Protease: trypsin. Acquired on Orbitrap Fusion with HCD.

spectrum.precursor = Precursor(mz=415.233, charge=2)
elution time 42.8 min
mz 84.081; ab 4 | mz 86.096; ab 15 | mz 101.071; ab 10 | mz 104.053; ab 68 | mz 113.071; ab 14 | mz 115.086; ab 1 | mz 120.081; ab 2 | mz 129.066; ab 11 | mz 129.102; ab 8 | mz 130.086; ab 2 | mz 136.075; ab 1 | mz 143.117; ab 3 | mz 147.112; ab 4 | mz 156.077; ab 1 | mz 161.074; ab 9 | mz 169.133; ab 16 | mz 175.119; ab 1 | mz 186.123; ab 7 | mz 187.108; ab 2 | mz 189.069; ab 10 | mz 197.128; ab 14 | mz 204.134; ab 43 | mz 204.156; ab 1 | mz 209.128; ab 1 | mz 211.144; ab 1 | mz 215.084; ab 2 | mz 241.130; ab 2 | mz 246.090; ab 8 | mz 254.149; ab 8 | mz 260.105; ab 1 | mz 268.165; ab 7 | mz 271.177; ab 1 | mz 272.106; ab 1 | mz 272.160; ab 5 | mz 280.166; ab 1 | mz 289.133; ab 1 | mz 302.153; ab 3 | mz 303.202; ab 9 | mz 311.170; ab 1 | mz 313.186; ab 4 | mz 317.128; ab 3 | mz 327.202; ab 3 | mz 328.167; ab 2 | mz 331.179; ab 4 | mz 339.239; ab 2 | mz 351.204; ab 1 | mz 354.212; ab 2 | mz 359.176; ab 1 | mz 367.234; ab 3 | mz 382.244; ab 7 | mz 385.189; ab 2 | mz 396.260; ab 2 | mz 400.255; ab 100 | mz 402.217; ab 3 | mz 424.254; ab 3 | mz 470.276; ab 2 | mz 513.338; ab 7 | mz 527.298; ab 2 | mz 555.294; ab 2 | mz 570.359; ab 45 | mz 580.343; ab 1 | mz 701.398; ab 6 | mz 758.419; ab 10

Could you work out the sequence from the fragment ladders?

For the precursor at m/z 415.233 in charge state 2+, the neutral mass is 828.451 Da.

We read the y series from the C-terminus, starting from water plus a proton (19.018):
y1 147.112: +128.094 = K
y2 204.134: +57.022 = G
y3 303.202: +99.068 = V
y4 400.255: +97.053 = P
y5 513.338: +113.083 = L/I
y6 570.359: +57.021 = G
y7 701.398: +131.039 = M
y8 758.419: +57.021 = G
Taking the last y ion from MH+ leaves 71.04 = A

Reading the b ions from the N-terminus, with a proton (1.007) as the start:
b 129.066: +128.059 = a gap (could be Q, or A + G, in either order)
b 260.105: +131.039 = M
b 317.128: +57.023 = G

Match = AGMGLPVGK, mass (calc.) = 828.453 Da. These steps cannot tell L from I.

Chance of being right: 0.99
Fragment ions: y1 147.112, y2 204.134, y3 303.202, y4 400.255, y5 513.338, y6 570.359, y7 701.398, y7(2+) 351.204, y8 758.419, b2 129.066, b3 260.105, b4 317.128, y1-H2O 129.102, y1-NH3 130.086, y2-H2O 186.123, y2-NH3 187.108, y4-H2O 382.244, a2 101.071, a4 289.133, internal GM-CO 161.074, internal PV-CO 169.133, internal GM 189.069, internal PV 197.128, internal LP 211.144, internal GMG 246.090, internal PVG 254.149, internal GLP 268.165, internal MGL 302.153, internal GMGL 359.176, internal GLPV 367.234, immonium K-NH3 84.081, immonium L/I 86.096, immonium M 104.053